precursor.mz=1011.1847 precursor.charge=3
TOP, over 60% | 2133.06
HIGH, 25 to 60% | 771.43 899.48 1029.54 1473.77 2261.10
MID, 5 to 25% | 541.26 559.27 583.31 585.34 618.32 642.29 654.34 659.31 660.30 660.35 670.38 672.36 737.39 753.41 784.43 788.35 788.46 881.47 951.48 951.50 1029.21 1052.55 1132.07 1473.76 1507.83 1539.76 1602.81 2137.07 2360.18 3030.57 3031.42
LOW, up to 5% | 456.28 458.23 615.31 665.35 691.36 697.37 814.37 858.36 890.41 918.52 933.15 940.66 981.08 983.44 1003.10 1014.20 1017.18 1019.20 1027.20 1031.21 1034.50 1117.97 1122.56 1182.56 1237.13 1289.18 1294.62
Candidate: TDVAATLVQPGQFTEPGPGLTVYAQSIDR (probable, 90%)
Chemical formula: C134H211N35O45
Calculated monoisotopic mass: 3030.5298 Da
Precursor error: +0.8 ppm
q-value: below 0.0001
Order taken from the database: T1-A5, P10-T14, P16-G17, P18-G19, V22-A24, Q25-R29
Explained peaks:
ion	m/z
y20	2133.06
y14	1473.77
y21	2261.10
b8	771.43
b9	899.48
y14++	737.39
b7	672.36
b7-H2O	654.34
internal PGQFTE	660.30
b8-H2O	753.41
y22	2360.18
b6	559.27
y15	1602.81
b9-H2O	881.47
y8	951.48
b6-H2O	541.26
y10++	583.31
y12++	660.35
y9	1052.55
y5	618.32
b5	458.23
y21-NH3++	1122.56
y23++	1237.13

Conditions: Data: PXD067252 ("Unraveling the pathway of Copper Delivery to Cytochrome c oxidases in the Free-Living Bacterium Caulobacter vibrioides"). organism=Caulobacter vibrioides NA1000. enzyme=trypsin. Instrument | timsTOF Pro.